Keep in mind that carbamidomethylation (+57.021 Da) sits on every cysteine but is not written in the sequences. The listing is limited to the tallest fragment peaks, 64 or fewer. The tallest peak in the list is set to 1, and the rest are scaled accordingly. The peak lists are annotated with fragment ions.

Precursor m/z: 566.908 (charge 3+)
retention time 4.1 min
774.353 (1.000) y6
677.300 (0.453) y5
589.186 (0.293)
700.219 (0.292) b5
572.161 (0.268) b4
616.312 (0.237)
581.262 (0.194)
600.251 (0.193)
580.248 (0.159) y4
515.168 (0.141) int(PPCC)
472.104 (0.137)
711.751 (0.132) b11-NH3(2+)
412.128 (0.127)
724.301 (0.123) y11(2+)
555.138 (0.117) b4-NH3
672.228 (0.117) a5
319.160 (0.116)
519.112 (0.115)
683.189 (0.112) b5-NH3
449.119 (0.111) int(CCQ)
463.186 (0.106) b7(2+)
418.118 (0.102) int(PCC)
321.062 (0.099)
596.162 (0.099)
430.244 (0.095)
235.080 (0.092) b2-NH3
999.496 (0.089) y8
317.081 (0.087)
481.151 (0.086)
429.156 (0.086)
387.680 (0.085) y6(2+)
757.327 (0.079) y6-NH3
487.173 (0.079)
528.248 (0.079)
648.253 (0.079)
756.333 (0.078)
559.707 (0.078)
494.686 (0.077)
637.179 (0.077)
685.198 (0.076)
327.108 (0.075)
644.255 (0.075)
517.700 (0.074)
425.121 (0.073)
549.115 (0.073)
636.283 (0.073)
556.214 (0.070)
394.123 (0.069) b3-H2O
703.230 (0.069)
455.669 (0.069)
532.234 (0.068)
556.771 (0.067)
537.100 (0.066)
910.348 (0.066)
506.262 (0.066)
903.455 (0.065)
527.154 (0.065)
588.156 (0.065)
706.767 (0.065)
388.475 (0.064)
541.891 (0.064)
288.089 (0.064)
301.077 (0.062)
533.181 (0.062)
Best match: NHCCQPKPPCCIK, very likely
PTMs: only the fixed ones | Bond coverage: 6 of 12 | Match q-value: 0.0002 | Measured neutral mass: 1697.702 Da | Residues the ladder does not order: N1-H2, P6-K7, C10-K13

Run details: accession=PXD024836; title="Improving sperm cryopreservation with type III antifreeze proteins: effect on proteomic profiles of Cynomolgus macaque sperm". The digestion used trypsin. Instrument for these spectra: timsTOF Pro.